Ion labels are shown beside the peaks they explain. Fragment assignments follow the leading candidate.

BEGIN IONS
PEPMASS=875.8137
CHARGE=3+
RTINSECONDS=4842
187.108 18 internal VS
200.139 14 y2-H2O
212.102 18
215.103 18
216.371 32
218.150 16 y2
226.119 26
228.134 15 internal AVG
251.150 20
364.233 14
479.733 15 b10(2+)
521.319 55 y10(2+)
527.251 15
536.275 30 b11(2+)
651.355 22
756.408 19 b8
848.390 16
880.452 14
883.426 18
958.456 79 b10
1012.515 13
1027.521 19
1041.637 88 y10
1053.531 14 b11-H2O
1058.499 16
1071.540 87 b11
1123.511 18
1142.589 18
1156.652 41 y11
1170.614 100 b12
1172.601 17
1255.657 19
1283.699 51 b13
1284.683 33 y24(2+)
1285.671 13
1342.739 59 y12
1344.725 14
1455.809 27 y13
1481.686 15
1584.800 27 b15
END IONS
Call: GRIAVGSDSDLVIWDPDALKIVSAK (0.90)
Error: +0.7 ppm
Intensity explained: 68%
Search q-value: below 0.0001
Protein: Dihydropyrimidinase-related protein 3 (Dpysl3, Q62188)
Position in protein: 399-423
Species: Mus musculus
Neutral mass: 2624.419 Da
Stretches of unproven order: R2-D8, S9-D10, P16-S23, A24-K25

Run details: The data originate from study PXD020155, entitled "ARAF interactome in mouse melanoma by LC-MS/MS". Source organism: Mus musculus. Sample conditions: strain: NRAS-mutated mouse melanoma cells; material: cultured melanoma cells; medium: HAM F-12 with 10% fetal bovine serum; extract: anti-ARAF immunoprecipitation, on-bead tryptic digest. The digesting enzyme was trypsin. MS instrument: Q Exactive HF-X | fragmentation: HCD.